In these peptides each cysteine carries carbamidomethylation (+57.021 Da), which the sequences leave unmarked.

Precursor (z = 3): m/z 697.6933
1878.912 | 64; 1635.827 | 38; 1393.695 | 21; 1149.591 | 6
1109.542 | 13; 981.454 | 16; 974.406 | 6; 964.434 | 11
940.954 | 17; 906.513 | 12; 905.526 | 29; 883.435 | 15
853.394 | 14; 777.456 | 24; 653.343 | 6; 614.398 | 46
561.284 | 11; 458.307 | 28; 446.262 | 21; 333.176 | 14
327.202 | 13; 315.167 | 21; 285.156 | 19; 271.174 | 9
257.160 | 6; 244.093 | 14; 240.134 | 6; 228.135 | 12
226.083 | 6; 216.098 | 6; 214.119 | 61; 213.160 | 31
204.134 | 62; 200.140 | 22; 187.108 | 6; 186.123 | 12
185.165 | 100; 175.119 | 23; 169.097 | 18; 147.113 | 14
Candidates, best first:
- VLNECAVREDGAYGVGLLR (very strong, 99%)
PTMs: only the fixed ones; Calculated mass: 2090.0579 Da; Precursor error: +0.1 ppm; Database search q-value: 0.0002; Protein: Gamma interferon inducible lysosomal thiol reductase (BJF96_g8828, A0A2J8F0N3); Taxon: Verticillium dahliae; Neutral mass: 2090.058 Da; Stretches of unproven order: V1-L2, C5-V7, E9-D10, G11-A12, G14-V15, G16-L18
Fragment matches: 175.119 -> y1+ | 458.307 -> y4+ | 614.398 -> y6+ | 777.456 -> y7+ | 905.526 -> y9+ | 1149.591 -> y11+ | 653.343 -> y12++ | 1635.827 -> y15+ | 1878.912 -> y17+ | 213.160 -> b2+ | 327.202 -> b3+ | 271.174 -> y2-NH3+ | 185.165 -> a2+ | 200.140 -> int(LN-CO) | 214.119 -> int(GVG) | 216.098 -> int(NE-CO) | 226.083 -> int(NE-H2O) | 228.135 -> int(LN) | 244.093 -> int(NE)

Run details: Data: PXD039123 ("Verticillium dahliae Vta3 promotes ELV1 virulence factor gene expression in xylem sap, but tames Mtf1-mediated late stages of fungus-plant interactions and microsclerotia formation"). Species sampled: Verticillium dahliae JR2. Enzyme: trypsin. Instrument of acquisition: Q Exactive HF. The peak lists were processed by MaxQuant, which moves fragments of known charge to their 1+ m/z.